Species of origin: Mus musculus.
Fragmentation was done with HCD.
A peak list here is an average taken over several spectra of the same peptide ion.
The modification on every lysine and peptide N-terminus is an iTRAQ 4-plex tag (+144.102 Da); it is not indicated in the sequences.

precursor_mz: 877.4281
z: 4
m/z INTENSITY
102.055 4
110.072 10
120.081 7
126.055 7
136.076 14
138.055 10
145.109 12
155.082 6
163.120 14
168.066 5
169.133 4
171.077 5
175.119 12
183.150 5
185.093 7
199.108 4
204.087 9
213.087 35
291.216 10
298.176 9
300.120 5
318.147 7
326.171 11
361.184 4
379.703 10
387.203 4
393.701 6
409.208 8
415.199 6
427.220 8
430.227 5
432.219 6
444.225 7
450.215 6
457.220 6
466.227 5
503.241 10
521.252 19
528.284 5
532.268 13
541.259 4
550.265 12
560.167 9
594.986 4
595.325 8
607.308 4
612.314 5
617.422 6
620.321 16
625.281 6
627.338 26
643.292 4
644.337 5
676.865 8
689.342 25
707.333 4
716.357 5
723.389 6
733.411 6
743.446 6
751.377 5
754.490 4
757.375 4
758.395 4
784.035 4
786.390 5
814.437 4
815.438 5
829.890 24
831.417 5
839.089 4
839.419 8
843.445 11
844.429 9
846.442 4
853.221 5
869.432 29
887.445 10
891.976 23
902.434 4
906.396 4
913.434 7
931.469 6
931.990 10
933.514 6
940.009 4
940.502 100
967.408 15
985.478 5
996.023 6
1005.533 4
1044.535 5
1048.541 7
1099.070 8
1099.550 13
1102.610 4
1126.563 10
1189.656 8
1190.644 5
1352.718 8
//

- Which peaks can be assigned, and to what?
  175.119	y1
617.422	y4
754.490	y5
1189.656	y9
1352.718	y10
676.865	y10++
733.411	y11++
843.445	y13++
891.976	y14++
594.986	y14+++
940.502	y15++
627.338	y15+++
1048.541	y17++
1099.070	y18++
450.215	b3
521.252	b4
620.321	b5
931.990	y15-NH3++
996.023	y16-H2O++
503.241	b4-H2O
689.342	b6-H3PO4
786.390	b7-H3PO4
887.445	b8-H3PO4
967.408	b8-H2O
155.082	int PG
185.093	int PD-CO
199.108	int PT
213.087	int PD
318.147	int PGY
326.171	int PDI
415.199	int PPGY
427.220	int TPDI
528.284	int PPGYI
643.292	int PDITSE
102.055	imm(E)
110.072	imm(H)
120.081	imm(F)
136.076	imm(Y)
145.109	tag ion
1190.644	y9 isotope

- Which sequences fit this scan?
  MSSAVS(+79.97)PTPDITSEPPGYIYSSNFHAVKR (95%)

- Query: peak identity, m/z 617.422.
  The m/z 617.422 peak is y4, meaning the last 4 residues (AVKR), charge 1+.

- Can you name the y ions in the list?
  y1, y4, y5, y9, y10, y11, y13, y14, y15, y17 and y18.

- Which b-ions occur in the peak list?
  b3, b4 and b5.